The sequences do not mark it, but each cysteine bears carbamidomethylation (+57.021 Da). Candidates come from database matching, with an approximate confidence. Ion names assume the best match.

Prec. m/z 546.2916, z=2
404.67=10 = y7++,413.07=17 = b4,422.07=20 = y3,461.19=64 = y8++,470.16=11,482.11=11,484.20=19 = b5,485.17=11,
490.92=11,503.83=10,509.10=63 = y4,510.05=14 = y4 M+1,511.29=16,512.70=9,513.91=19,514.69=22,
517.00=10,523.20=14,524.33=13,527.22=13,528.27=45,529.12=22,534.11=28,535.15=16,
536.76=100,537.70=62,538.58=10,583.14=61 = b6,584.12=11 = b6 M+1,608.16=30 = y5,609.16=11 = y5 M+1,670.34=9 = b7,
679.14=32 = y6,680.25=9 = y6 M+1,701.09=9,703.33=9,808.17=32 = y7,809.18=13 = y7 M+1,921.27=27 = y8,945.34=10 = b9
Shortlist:
1. AVIEAVSQM[Oxidation]K, probability 99%
Intensity explained: 49%; Cleavages seen: 7 of 9; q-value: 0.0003; Taxon: Ceratopteris richardii; Neutral mass: 1090.569 Da; Stretches of unproven order: A1-V2, Q8-M9

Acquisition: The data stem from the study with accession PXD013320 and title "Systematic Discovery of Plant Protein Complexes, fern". Sample: Ceratopteris richardii. Experimental condition: run type: fraction series; material: frond extract; extract: native extract, size exclusion chromatography. The proteins underwent trypsin digestion. Which instrument? Orbitrap Fusion. Low-resolution MS/MS; allow 0.5 m/z on fragment masses.